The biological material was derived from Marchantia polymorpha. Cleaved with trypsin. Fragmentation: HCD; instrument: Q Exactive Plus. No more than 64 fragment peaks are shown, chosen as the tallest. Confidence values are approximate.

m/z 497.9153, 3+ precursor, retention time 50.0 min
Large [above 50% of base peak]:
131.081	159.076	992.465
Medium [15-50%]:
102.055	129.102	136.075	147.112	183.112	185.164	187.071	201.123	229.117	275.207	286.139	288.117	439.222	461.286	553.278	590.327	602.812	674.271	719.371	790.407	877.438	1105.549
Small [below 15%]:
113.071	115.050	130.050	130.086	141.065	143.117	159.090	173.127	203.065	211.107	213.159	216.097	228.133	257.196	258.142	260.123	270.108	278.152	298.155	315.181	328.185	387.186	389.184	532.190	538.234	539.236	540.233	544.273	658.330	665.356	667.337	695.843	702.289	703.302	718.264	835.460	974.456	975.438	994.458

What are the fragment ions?
147.112 -> y1 +K | 275.207 -> y2 +K | 461.286 -> y3 +W | 590.327 -> y4 +E | 719.371 -> y5 +E | 790.407 -> y6 +A | 877.438 -> y7 +S | 439.222 -> y7²⁺ | 992.465 -> y8 +D | 1105.549 -> y9 +I | 553.278 -> y9²⁺ | 602.812 -> y10²⁺ +V | 667.337 -> y11²⁺ +E | 695.843 -> y12²⁺ +G | 159.076 -> b2 +TG | 288.117 -> b3 +E | 387.186 -> b4 +V | 129.102 -> y1-H2O | 130.086 -> y1-NH3 | 257.196 -> y2-H2O | 974.456 -> y8-H2O | 975.438 -> y8-NH3 | 544.273 -> y9-H2O²⁺ | 658.330 -> y11-H2O²⁺ | 141.065 -> b2-H2O | 270.108 -> b3-H2O | 131.081 -> a2 | 260.123 -> a3 | 185.164 -> internal-VI-CO | 187.071 -> internal-GE | 201.123 -> internal-EV-CO | 203.065 -> internal-DS | 211.107 -> internal-EV-H2O | 213.159 -> internal-VI | 229.117 -> internal-EV | 286.139 -> internal-GEV | 315.181 -> internal-WK | 328.185 -> internal-VID | 102.055 -> E immonium | 159.090 -> W immonium

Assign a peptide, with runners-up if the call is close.
TGEVIDSAEEWKK, near certain

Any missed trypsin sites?
1, on the C-terminal side of K12.